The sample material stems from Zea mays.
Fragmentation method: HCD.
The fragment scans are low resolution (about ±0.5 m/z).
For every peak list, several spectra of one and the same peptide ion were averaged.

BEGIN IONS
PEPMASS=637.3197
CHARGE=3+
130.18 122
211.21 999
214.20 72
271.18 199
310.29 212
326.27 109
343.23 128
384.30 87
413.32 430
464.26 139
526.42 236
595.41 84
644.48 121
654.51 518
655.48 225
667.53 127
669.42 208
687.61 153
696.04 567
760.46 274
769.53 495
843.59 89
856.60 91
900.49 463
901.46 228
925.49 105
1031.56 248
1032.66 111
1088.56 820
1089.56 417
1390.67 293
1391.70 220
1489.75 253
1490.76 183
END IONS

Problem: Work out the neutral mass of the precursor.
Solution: 1908.937 Da; that is (m/z − 1.00728) times 3.

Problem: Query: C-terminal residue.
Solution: It is arginine (R).

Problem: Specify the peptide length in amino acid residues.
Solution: Number of residues: 17.

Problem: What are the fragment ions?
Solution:
m/z 413.32: y3
m/z 526.42: y4
m/z 654.51: y5
m/z 769.53: y6
m/z 900.49: y7
m/z 1031.56: y8
m/z 1088.56: y9
m/z 667.53: y11^2
m/z 1390.67: y12
m/z 696.04: y12^2
m/z 464.26: y12^3
m/z 1489.75: y13
m/z 211.21: b2
m/z 655.48: y5+i
m/z 901.46: y7+i
m/z 1032.66: y8+i
m/z 1089.56: y9+i
m/z 1391.70: y12+i
m/z 1490.76: y13+i

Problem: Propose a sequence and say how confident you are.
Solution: PLPIVGNMGMMDQLTHR
Conf.: 99%
Other candidates: none